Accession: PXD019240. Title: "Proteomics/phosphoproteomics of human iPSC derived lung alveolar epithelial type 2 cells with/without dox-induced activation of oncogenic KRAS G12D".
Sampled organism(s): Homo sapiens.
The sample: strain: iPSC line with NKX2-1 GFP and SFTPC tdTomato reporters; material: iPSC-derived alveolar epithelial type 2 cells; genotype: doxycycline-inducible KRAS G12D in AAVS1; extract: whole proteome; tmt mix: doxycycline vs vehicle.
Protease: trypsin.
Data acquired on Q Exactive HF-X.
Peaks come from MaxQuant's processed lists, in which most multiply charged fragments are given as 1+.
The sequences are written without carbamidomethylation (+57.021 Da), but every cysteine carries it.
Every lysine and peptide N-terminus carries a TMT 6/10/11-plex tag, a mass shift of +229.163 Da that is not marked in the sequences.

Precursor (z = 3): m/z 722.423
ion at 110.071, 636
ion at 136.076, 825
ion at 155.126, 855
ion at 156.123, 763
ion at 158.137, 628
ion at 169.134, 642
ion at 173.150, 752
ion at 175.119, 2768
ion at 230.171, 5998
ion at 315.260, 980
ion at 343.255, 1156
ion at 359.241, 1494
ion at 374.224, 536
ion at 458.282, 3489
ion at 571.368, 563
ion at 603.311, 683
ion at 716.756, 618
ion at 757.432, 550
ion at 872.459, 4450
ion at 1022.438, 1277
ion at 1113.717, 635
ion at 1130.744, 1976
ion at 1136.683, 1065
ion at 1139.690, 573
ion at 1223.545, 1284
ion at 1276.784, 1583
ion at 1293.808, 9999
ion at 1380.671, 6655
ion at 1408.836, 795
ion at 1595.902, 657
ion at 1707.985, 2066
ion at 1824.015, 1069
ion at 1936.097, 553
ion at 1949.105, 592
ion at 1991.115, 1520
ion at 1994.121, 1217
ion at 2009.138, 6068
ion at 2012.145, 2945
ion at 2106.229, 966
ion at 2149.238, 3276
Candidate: LDLGEDYPSGKKR (prob. 0.99)
Modified residues: only the fixed ones | Formula: C88[13C]12H164N21[15N]3O28 | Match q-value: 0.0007 | Species: Homo sapiens | Measured neutral mass: 2164.247 Da
Annotation: 136.08 [imm Y] | 175.12 [y1] | 230.17 [tag ion] | 315.26 [a1] | 343.26 [b1] | 458.28 [b2] | 571.37 [b3] | 716.76 [p-NH3+++] | 757.43 [b5] | 872.46 [b6] | 1113.72 [y6-NH3] | 1130.74 [y6] | 1276.78 [y7-NH3] | 1293.81 [y7] | 1408.84 [y8] | 1707.99 [y11]